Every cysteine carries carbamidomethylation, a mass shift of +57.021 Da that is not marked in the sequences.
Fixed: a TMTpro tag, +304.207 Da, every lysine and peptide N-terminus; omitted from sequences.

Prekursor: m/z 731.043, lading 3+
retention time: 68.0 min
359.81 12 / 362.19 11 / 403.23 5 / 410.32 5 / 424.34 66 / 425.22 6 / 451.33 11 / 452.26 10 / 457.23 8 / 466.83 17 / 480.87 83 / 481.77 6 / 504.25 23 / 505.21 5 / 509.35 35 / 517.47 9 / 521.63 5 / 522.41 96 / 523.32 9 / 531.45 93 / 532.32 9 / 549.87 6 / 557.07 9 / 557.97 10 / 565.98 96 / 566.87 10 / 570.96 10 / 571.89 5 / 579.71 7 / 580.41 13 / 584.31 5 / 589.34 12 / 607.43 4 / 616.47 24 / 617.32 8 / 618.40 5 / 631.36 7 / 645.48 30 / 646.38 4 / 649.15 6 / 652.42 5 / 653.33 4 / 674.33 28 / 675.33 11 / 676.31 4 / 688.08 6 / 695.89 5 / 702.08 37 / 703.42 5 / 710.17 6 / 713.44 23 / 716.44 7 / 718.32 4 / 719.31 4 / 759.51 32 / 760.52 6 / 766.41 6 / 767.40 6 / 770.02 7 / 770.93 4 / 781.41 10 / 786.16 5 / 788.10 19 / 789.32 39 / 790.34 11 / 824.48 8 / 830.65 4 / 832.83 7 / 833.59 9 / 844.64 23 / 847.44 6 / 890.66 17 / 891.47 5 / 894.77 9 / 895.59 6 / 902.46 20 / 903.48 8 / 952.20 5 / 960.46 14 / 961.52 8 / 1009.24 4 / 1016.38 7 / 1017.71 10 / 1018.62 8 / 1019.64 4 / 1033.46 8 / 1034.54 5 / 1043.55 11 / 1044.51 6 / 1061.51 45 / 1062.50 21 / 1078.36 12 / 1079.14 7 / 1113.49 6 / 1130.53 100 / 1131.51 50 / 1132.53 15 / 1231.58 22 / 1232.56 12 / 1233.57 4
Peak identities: [(403.23, "y3"), (504.25, "y4"), (617.32, "y5"), (674.33, "y6"), (789.32, "y7"), (902.46, "y8"), (1033.46, "y9"), (517.47, "y9^2"), (1130.53, "y10"), (565.98, "y10^2"), (1231.58, "y11"), (616.47, "y11^2"), (589.34, "b2"), (718.32, "b3"), (359.81, "b3^2"), (847.44, "b4"), (960.46, "b5"), (480.87, "b5^2"), (1061.51, "b6"), (531.45, "b6^2"), (645.48, "b8^2"), (702.08, "b9^2"), (759.51, "b10^2"), (788.10, "b11^2"), (844.64, "b12^2"), (1043.55, "b6-H2O"), (424.34, "a1 or b4^2"), (505.21, "y4 isotope"), (675.33, "y6 isotope"), (790.34, "y7 isotope"), (903.48, "y8 isotope"), (961.52, "b5 isotope"), (1034.54, "y9 isotope"), (1044.51, "b6-H2O isotope"), (1062.50, "b6 isotope"), (1131.51, "y10 isotope"), (1232.56, "y11 isotope")]
Top candidate: FHEEITPMLDGITNNR
Assignment confidence: 0.99
Competing matches: none in contention
Monoisotopic mass: 2190.1064 Da; Matched intensity: 63%; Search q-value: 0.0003; Protein match: Rod cGMP-specific 3',5'-cyclic phosphodiesterase subunit alpha (PDE6A, P16499); Location: 791-806; Taxon: Homo sapiens

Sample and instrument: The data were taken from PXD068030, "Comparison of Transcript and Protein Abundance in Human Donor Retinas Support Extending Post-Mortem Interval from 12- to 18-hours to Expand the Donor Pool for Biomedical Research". Sample: Homo sapiens. Experimental condition: material: retina (macular punch inferior to fovea); mixed in multiplex: post-mortem interval 12 h and 18 h, 7 donors; fraction: high pH fraction 26% acetonitrile. Protein cleavage by trypsin. Acquired on Orbitrap Eclipse with CID. Expect fragment mass errors of up to 0.5 m/z.